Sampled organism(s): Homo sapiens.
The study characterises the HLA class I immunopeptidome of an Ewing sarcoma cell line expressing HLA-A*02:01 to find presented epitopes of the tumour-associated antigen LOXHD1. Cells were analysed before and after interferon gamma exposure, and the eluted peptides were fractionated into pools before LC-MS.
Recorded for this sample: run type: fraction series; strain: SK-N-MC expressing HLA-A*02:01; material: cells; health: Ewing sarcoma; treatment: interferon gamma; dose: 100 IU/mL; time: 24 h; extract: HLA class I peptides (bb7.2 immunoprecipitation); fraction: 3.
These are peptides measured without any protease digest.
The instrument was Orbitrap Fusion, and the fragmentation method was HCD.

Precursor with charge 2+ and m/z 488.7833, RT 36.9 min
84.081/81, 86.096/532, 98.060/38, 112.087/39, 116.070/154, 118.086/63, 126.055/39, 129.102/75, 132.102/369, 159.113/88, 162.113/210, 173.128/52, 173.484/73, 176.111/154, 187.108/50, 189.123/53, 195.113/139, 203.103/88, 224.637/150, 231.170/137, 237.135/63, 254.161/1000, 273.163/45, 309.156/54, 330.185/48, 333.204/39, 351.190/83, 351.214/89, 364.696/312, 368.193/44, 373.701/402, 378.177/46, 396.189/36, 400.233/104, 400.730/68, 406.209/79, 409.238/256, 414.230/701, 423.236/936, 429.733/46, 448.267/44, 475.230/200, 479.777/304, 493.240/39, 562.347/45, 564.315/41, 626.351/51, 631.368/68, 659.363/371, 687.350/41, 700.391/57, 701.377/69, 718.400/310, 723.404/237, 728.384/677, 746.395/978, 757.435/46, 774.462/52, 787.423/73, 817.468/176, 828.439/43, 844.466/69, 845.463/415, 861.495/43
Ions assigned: b2 254.161, b7 746.395, b8^2 423.236, y4-18 414.230, b7-18 728.384, imm. L/I 86.096, b8 845.463, b7^2 373.701, b6 659.363, y1 132.102, b7-18^2 364.696, a7 718.400, prec-18^2 479.777, y7 723.404, a8 817.468, b4^2 224.637, internal PP 195.113, y2 231.170, b3 351.214, internal SV-28 159.113, internal PPPN 406.209, a6 631.368, b2-17 237.135, internal PPN 309.156, y6 626.351, internal SV 187.108, b6^2 330.185, b5^2 273.163, b4 448.267, b8-17 828.439, internal PPPNS 493.240, imm. R-17 112.087, b3-18 333.204, internal PPNS 396.189
Putative IDs:
#1 RPPPPNSVI: 98%
Molecular formula: C44H73N13O12 | Calculated monoisotopic mass: 975.5502 Da | Bonds covered: 7 of 8 | Measured neutral mass: 975.552 Da | Stretches of unproven order: R1-P2